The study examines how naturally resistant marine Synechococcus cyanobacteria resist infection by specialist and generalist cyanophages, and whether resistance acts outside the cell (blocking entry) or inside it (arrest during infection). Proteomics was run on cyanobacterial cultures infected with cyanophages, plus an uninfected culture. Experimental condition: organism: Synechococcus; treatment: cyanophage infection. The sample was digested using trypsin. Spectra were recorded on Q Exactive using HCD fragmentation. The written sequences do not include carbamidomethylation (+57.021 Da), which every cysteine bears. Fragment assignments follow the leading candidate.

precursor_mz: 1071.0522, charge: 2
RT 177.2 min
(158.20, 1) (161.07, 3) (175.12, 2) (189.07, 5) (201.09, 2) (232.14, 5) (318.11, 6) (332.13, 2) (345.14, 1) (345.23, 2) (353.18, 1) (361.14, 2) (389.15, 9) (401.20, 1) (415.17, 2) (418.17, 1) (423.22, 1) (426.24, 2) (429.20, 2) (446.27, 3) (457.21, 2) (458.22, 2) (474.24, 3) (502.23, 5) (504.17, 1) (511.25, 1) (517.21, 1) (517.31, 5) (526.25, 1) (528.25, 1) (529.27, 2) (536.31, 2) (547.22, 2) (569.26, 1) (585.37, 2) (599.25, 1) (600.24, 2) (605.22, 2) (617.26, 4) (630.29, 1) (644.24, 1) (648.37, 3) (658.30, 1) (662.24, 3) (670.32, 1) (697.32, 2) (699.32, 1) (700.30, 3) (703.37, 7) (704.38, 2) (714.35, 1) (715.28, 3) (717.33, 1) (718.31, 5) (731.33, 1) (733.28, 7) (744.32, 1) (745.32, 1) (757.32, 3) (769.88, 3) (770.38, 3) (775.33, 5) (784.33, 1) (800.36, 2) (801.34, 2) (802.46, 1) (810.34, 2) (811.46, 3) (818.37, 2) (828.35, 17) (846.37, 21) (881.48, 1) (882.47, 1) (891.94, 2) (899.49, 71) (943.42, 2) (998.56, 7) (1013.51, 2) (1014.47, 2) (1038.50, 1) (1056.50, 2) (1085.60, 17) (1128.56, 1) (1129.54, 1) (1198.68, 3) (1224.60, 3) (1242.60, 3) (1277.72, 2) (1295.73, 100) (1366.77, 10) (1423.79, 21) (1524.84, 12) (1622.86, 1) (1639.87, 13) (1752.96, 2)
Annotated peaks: 175.12 [y1], 232.14 [y2], 345.23 [y3], 446.27 [y4], 517.31 [y5], 703.37 [y7], 899.49 [y9], 998.56 [y10], 1085.60 [y11], 1198.68 [y12], 1295.73 [y13], 648.37 [y13++], 1366.77 [y14], 1423.79 [y15], 1524.84 [y16], 1639.87 [y17], 1752.96 [y18], 189.07 [b2], 318.11 [b3], 389.15 [b4], 502.23 [b5], 617.26 [b6], 718.31 [b7], 775.33 [b8], 846.37 [b9], 943.42 [b10], 1056.50 [b11], 1242.60 [b13], 881.48 [y9-H2O], 882.47 [y9-NH3], 1277.72 [y13-H2O], 599.25 [b6-H2O], 700.30 [b7-H2O], 757.32 [b8-H2O], 828.35 [b9-H2O], 1038.50 [b11-H2O], 1224.60 [b13-H2O], 161.07 [a2], 474.24 [a5], 818.37 [a9], 201.09 [internal EA], 332.13 [internal MEA], 345.14 [internal DTGA], 401.20 [internal ALDT], 429.20 [internal EALD]
Assignment: GMEALDTGAPISVPVGEATLGR
Probability correct: 99%
Mods: none; Molecular formula: C91H153N25O32S; Monoisotopic mass: 2140.0834 Da; Intensity explained: 82%; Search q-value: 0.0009; Residues the ladder does not order: G1-M2, P14-V15, G16-E17